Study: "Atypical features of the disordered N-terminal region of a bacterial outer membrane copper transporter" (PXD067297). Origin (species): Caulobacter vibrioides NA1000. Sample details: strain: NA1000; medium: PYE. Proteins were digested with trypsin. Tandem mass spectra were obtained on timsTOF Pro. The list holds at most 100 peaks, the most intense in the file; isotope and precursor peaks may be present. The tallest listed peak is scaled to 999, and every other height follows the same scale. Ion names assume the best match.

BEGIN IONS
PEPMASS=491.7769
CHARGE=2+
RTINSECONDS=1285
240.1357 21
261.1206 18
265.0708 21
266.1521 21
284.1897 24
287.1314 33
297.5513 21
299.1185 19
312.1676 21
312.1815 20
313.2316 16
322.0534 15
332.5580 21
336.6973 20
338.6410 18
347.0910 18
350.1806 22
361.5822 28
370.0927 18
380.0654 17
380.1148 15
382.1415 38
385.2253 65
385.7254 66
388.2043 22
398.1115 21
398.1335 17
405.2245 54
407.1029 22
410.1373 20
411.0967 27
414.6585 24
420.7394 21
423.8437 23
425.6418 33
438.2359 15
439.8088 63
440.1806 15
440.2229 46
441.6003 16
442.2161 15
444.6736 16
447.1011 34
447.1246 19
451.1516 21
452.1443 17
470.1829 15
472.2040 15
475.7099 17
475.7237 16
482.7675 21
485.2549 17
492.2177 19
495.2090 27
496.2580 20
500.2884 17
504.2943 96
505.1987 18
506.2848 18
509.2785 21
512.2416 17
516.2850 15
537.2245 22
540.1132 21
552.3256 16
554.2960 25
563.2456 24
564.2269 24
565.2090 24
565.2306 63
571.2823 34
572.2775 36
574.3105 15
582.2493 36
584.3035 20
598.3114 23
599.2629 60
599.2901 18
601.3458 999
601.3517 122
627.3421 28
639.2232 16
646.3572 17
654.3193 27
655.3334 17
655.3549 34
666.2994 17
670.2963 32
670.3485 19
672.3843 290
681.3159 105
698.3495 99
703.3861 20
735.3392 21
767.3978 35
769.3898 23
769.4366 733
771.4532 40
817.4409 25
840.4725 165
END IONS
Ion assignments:
ion	m/z
y3	405.22
y4	504.29
y5	601.35
y6	672.38
y6 2+	336.70
y7	769.44
y7 2+	385.23
y8	840.47
y8 2+	420.74
y3-NH3	388.20
y6-NH3	655.35
prec-H2O 2+	482.77
int. AAP	240.14
int. PAPVM	496.26
Likeliest peptide: AAAPAPVMVR (confidence 99%)
Theoretical neutral mass: 981.5430 Da
Precursor error: -3.8 ppm
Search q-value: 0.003
Protein: Outer membrane pilus secretion channel CpaC (cpaC, A0A0H3CC36)
Position in protein: 60-69
Precursor neutral mass: 981.539 Da
Order not shown by the fragments: M8-R10